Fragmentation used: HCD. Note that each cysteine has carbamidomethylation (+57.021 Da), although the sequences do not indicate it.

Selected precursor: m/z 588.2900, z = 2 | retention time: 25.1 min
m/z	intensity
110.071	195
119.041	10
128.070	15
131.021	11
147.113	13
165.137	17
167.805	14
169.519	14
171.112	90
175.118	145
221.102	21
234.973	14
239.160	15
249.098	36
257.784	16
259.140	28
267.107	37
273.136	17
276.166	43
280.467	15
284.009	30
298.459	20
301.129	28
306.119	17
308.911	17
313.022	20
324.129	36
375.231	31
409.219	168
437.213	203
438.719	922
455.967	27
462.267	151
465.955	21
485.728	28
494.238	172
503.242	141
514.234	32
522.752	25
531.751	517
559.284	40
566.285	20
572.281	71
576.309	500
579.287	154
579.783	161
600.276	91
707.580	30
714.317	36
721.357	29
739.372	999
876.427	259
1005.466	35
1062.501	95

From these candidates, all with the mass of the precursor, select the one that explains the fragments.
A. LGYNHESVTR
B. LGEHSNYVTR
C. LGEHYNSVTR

Candidate C, LGEHYNSVTR.

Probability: 90%
Assigned peaks:
  110.071 imm(H)
  171.112 b2
  175.118 y1
  249.098 int(EH-H2O)
  259.140 y2-NH3
  267.107 int(EH)
  273.136 int(HY-CO)
  276.166 y2
  301.129 int(HY)
  306.119 int(GEH-H2O)
  324.129 int(GEH)
  375.231 y3
  409.219 a4
  437.213 b4
  438.719 y7++
  462.267 y4
  494.238 y8-H2O++
  503.242 y8++
  522.752 y9-H2O++
  531.751 y9++
  559.284 y5-NH3
  572.281 a5
  576.309 y5
  579.287 precursor-H2O++
  579.783 precursor-NH3++
  600.276 b5
  714.317 b6
  721.357 y6-H2O
  739.372 y6
  876.427 y7
  1005.466 y8
  1062.501 y9